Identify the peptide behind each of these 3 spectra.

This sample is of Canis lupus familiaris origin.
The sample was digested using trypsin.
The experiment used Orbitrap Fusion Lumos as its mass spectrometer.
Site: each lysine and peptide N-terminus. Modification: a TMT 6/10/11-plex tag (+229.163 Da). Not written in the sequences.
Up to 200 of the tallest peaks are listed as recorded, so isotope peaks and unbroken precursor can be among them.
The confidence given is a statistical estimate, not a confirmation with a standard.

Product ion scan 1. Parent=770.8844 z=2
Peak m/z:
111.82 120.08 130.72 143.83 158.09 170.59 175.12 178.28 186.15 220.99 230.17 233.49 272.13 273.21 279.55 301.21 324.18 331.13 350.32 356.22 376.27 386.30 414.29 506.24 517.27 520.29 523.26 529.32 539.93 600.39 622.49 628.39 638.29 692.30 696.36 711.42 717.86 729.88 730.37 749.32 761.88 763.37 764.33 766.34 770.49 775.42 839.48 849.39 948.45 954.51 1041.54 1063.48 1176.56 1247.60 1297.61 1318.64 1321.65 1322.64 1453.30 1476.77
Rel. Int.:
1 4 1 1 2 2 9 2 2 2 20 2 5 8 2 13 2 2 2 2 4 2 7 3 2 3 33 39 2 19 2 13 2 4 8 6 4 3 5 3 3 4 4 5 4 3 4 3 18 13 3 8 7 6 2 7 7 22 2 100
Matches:
1. ALDVM(ox)QDSFNR (high)
Mass error: -0.8 ppm; Bond coverage: 8 of 10
Assignments: 120.08: immonium F | 158.09: y1-17 | 175.12: y1 | 230.17: cleaved tag | 272.13: y2-17 | 273.21: a1 | 301.21: b1 | 386.30: a2 | 414.29: b2 | 506.24: y4-17 | 523.26: y4 | 529.32: b3 | 600.39: a4 | 628.39: b4 | 638.29: y5 | 711.42: b5-64 | 749.32: y6-17 | 761.88: precursor-18^2 | 766.34: y6 | 775.42: b5 | 839.48: b6-64 | 849.39: y7-64 | 948.45: y8-64 | 954.51: b7-64 | 1041.54: b8-64 | 1063.48: y9-64 | 1176.56: y10-64

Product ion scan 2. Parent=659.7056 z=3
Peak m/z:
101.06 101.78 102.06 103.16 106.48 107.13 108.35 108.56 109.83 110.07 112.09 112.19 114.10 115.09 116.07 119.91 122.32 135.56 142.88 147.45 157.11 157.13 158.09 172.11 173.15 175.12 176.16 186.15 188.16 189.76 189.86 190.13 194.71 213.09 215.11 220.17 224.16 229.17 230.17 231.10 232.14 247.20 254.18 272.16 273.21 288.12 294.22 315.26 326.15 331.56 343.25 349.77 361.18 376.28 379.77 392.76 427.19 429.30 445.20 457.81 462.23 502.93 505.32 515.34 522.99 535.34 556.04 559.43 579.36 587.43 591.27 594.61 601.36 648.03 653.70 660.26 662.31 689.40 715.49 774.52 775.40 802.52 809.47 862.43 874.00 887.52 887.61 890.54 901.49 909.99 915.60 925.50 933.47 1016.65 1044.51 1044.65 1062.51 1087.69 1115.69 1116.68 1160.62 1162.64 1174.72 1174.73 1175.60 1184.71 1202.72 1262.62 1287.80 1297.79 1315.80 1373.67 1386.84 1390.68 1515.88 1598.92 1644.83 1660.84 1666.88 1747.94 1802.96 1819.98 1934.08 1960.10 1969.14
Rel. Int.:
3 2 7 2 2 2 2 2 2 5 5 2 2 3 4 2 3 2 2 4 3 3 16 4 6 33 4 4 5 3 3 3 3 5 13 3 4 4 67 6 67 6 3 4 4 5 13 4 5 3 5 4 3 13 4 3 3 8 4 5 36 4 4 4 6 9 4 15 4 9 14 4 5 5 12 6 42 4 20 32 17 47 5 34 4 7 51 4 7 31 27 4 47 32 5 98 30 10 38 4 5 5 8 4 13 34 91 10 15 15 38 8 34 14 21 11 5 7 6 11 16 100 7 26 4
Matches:
1. KQSLEASLAETEGR (high)
Mass error: +0.3 ppm; Bond coverage: 13 of 13
Assignments: 102.06: immonium E | 112.09: immonium R-17 | 157.11: y1-18 | 158.09: y1-17 | 175.12: y1 | 213.09: internal ET-18 | 215.11: y2-17 | 230.17: cleaved tag | 231.10: internal ET | 232.14: y2 | 272.16: internal ASL | 288.12: internal EAS | 294.22: b1^2 | 361.18: y3 | 392.76: b3-18^2 | 445.20: y4-17 | 462.23: y4 | 559.43: a1 | 587.43: b1 | 591.27: y5 | 653.70: precursor-18^3 | 662.31: y6 | 715.49: b2 | 774.52: a3 | 775.40: y7 | 802.52: b3 | 862.43: y8 | 887.61: a4 | 915.60: b4 | 933.47: y9 | 1016.65: a5 | 1044.65: b5 | 1062.51: y10 | 1087.69: a6 | 1115.69: b6 | 1174.72: a7 | 1175.60: y11 | 1184.71: b7-18 | 1202.72: b7 | 1262.62: y12 | 1287.80: a8 | 1297.79: b8-18 | 1315.80: b8 | 1373.67: y13-17 | 1386.84: b9 | 1390.68: y13 | 1515.88: b10 | 1598.92: b11-18

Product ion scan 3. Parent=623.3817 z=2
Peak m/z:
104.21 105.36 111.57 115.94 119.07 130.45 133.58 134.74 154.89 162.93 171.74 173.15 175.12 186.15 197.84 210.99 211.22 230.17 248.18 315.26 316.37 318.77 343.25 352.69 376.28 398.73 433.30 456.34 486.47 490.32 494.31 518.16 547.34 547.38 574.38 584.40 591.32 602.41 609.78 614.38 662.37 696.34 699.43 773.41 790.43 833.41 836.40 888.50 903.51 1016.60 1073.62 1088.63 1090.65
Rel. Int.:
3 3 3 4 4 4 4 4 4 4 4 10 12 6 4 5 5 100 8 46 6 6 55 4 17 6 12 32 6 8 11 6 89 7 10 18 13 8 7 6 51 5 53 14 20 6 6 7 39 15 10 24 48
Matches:
1. ILQN(deam)GGGK (high)
Mass error: -0.5 ppm; Bond coverage: 7 of 7
Assignments: 230.17: cleaved tag | 315.26: a1 | 343.25: b1 | 376.28: y1 | 433.30: y2 | 456.34: b2 | 490.32: y3 | 547.34: y4 | 584.40: b3 | 614.38: precursor-18^2 | 662.37: y5 | 699.43: b4 | 773.41: y6-17 | 790.43: y6 | 903.51: y7